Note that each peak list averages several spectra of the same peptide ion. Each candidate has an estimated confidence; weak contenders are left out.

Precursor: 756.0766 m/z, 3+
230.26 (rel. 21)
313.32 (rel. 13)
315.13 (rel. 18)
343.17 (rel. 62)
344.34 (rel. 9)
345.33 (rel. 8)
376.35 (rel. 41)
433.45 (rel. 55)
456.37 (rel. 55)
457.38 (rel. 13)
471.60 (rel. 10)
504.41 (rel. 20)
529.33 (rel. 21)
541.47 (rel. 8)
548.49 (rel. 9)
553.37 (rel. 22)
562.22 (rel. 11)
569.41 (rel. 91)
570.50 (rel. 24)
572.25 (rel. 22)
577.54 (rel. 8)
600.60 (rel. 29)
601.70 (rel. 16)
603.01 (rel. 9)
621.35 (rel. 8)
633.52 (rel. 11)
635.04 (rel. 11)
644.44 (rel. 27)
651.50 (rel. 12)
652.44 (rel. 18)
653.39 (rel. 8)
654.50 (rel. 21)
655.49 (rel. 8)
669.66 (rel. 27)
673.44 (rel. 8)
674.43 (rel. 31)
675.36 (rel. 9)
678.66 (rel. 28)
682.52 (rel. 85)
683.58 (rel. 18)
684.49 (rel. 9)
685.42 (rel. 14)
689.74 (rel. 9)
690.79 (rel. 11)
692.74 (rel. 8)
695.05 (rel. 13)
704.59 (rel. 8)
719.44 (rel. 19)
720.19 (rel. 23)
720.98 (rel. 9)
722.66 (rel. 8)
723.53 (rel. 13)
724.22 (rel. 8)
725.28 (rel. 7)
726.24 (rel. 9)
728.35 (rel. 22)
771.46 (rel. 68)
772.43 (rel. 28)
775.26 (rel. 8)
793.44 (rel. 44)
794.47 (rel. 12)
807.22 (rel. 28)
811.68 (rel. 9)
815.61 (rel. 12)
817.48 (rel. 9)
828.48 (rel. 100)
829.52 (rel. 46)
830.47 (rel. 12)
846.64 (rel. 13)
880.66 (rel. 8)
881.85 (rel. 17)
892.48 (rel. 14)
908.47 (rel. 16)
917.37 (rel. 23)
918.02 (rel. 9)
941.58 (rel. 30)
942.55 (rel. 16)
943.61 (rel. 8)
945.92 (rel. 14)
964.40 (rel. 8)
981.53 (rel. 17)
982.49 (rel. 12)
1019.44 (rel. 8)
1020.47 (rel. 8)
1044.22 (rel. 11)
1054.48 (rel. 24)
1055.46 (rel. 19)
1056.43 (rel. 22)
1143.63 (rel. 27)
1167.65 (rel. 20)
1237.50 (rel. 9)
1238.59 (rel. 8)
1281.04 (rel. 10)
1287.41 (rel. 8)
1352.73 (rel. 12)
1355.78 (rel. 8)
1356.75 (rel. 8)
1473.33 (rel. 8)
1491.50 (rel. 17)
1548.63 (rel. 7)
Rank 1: [TMT6plex]-IPLVYGGDVGSSVC[Carbamidomethyl]EAGK[TMT6plex]
Certainty: very high, 99%
Other contenders: nothing close
Elemental formula: C94[13C]8H166N22[15N]2O31S | Monoisotopic mass: 2265.2081 Da | Share of listed intensity explained: 26%
Matched peaks:
  343.17 b1
  376.35 y1
  433.45 y2
  504.41 y3
  553.37 b3
  562.22 y9++
  572.25 b9++
  633.52 y4
  644.44 b11++
  652.44 b4
  653.39 b4 isotope
  669.66 y11++
  726.24 y13++
  793.44 y5
  794.47 y5 isotope
  815.61 b5
  817.48 b14++
  881.85 b15++
  892.48 y6
  917.37 b16++
  945.92 b17++
  1143.63 b9

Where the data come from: Taxonomy: Zea mays. The fragments were produced by CID. Expect fragment mass errors of up to 0.5 m/z.